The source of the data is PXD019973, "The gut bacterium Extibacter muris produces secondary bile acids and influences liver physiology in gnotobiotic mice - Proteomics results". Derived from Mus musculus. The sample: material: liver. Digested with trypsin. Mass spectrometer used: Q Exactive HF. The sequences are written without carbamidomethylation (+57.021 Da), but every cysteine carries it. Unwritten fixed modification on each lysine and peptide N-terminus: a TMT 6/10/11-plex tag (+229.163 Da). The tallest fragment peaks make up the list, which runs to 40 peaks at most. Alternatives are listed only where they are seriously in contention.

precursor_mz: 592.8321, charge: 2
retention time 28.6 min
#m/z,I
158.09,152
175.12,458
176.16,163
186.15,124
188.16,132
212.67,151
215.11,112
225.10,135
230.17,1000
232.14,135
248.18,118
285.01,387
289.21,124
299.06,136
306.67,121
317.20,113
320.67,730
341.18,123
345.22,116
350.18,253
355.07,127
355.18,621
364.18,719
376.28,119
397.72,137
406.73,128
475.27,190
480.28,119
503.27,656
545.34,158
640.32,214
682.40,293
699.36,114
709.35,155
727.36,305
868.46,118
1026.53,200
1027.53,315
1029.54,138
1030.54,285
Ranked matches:
1) SGEHSIIGR [99%]
Modified residues: only the fixed ones; Molecular formula: C47[13C]4H86N15[15N]O16; Cleavages seen: 7 of 8; Protein match: Superoxide dismutase [Cu-Zn] (Sod1, P08228); Location: 108-116
Interpreted peaks:
* 158.09 = y1-NH3
* 175.12 = y1
* 215.11 = y2-NH3
* 225.10 = internal HS
* 230.17 = whole tag
* 232.14 = y2
* 289.21 = a1
* 317.20 = b1
* 320.67 = b4++
* 345.22 = y3
* 355.18 = b5-H2O++
* 364.18 = b5++
* 475.27 = a3
* 503.27 = b3
* 545.34 = y5
* 640.32 = b4
* 682.40 = y6
* 699.36 = a5
* 709.35 = b5-H2O
* 727.36 = b5
* 868.46 = y8